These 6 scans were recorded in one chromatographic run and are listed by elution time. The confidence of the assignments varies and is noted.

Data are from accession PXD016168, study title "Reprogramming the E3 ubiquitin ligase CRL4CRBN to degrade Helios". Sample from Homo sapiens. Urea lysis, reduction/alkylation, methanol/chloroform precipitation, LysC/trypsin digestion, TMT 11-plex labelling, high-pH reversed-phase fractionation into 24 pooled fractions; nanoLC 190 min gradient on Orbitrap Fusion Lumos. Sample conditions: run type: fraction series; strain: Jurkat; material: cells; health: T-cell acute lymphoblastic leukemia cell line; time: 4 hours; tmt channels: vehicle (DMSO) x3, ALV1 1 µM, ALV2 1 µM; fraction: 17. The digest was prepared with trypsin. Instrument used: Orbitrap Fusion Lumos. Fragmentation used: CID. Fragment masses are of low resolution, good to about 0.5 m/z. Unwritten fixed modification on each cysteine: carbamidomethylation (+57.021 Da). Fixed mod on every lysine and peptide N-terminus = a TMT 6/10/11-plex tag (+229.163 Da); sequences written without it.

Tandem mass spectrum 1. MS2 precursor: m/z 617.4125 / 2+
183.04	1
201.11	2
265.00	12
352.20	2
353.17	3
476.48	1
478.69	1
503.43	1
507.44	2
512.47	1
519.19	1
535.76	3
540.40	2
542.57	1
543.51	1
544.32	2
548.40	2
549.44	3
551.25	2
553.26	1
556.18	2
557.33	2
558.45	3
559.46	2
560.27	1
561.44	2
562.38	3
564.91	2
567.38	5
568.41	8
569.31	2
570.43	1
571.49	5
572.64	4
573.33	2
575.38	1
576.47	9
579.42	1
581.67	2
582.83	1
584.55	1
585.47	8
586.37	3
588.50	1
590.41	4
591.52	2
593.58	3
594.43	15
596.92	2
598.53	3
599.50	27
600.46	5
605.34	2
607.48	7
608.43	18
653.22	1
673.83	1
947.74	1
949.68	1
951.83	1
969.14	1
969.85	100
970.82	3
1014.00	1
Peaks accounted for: -
Best match: none found

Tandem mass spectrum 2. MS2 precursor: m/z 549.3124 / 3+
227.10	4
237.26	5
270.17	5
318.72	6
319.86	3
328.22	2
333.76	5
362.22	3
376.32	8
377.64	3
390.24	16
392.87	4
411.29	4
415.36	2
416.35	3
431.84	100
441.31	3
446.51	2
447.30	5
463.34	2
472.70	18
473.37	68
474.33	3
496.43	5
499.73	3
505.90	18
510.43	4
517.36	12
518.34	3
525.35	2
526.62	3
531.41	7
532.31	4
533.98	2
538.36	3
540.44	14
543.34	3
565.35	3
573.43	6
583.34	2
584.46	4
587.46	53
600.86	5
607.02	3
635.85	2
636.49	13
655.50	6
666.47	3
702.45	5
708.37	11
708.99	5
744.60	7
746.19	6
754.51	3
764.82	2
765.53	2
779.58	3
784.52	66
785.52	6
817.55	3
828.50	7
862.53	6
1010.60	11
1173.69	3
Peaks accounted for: -
Best match: unknown

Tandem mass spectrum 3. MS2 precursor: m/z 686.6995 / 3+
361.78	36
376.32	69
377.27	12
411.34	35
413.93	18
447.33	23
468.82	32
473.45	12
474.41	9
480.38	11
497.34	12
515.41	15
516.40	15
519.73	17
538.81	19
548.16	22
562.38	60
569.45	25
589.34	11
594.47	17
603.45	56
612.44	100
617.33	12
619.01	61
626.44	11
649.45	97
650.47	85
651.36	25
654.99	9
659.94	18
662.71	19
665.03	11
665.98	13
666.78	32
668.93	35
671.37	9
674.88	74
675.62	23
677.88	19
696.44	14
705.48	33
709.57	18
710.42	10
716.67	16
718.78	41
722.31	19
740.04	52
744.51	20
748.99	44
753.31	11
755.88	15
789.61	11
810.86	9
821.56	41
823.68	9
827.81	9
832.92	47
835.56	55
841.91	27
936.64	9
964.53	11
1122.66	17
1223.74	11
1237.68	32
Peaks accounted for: -
Best match: not identified

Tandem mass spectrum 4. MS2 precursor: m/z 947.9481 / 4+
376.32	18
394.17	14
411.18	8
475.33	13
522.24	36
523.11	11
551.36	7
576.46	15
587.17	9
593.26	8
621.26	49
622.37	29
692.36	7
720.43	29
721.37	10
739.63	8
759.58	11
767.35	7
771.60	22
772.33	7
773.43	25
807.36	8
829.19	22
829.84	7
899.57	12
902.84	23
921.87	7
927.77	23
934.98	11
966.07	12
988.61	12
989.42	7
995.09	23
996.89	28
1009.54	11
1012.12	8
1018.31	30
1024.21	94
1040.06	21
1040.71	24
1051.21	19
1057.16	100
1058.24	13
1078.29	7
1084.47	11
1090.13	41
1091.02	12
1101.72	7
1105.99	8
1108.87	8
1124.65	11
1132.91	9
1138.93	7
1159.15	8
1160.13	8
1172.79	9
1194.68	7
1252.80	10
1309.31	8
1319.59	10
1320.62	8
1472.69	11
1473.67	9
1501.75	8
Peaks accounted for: -
Best match: no confident match

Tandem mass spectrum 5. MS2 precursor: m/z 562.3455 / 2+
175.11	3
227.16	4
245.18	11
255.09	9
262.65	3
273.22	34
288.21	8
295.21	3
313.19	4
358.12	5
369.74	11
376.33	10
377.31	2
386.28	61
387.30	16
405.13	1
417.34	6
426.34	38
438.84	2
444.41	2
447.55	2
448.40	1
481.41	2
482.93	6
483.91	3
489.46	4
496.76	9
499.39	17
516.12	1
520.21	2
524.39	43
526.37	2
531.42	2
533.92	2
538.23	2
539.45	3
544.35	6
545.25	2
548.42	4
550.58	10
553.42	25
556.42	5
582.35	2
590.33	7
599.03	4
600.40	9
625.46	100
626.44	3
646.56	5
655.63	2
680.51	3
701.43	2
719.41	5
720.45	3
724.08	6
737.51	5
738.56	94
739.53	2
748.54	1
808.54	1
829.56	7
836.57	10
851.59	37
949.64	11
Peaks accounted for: -
Best match: unassigned

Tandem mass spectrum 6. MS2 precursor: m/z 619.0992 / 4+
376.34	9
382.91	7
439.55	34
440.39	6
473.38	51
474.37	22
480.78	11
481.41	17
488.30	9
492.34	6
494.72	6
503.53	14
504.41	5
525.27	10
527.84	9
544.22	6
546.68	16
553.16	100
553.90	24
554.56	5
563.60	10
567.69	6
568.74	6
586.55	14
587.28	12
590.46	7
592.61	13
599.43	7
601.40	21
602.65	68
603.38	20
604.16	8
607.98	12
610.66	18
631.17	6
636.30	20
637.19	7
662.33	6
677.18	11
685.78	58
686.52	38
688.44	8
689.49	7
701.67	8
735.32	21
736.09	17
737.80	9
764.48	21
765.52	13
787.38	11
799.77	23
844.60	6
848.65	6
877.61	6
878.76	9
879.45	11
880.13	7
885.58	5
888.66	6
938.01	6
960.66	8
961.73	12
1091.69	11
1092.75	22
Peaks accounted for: -
Best match: no confident match